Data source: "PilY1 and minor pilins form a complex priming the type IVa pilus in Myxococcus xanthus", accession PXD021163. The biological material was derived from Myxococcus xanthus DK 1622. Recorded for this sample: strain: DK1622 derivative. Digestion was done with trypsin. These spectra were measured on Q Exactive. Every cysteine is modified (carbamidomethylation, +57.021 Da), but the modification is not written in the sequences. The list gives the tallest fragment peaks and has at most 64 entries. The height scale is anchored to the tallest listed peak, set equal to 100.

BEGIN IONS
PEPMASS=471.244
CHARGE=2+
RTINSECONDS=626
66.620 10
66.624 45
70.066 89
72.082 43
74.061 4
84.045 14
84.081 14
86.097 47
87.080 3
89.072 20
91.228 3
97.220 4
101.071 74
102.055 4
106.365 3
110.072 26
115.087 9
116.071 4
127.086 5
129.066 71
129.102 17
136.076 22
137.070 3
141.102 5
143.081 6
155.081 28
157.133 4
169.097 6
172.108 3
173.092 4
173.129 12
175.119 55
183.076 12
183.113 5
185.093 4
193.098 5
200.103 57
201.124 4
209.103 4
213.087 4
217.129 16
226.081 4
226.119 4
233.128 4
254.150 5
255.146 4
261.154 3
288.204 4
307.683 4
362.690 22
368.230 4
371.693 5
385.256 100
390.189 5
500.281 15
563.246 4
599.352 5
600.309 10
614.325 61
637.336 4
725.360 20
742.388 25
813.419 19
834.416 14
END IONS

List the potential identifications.
GAAQNDPLR [0.99]

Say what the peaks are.
385.256 -> y3, 70.066 -> imm. P, 101.071 -> a2, 129.066 -> b2, 614.325 -> y5, 200.103 -> b3, 175.119 -> y1, 86.097 -> imm. L/I, 742.388 -> y6, 362.690 -> y6-H2O 2+, 725.360 -> y6-NH3, 813.419 -> y7, 500.281 -> y4, 84.045 -> imm. Q-NH3, 115.087 -> internal AA-CO, 143.081 -> internal AA, 371.693 -> y6 2+, 288.204 -> y2, 368.230 -> y3-NH3, 185.093 -> internal DP-CO, 213.087 -> internal DP, 172.108 -> a3

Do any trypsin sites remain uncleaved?
No site was missed.

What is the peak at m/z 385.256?
That peak, m/z 385.256, is y3: the last 3 residues (PLR), charge 1+.